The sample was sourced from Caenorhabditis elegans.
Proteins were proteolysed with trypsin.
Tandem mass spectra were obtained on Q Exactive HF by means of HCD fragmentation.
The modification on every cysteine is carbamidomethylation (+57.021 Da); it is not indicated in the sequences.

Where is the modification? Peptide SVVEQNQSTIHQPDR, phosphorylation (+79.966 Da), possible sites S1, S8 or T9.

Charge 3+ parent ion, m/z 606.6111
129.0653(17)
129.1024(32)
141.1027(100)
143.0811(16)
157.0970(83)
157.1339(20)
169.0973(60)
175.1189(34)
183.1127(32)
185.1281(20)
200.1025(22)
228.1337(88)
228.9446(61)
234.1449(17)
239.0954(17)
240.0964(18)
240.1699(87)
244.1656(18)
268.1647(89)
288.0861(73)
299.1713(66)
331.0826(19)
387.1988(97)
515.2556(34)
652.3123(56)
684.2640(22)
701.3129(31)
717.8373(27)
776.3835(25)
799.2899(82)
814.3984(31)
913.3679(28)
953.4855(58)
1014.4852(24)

The modification is placed on S1, which gives S(ph)VVEQNQSTIHQPDR. ion(s): y13 2+ at 776.3835 and y8 at 953.4855 | fits: S1 | does not fit: S8. What is seen for y13 2+ at 776.3835 and y8 at 953.4855 fits S1 and does not fit T9.

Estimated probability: 99%
Interpreted peaks:
y1: 175.1189
y3: 387.1988
y4: 515.2556
y5: 652.3123
y8: 953.4855
y13 2+: 776.3835
y12-H2O 2+: 717.8373
b2-H3PO4: 169.0973
b3-H3PO4: 268.1647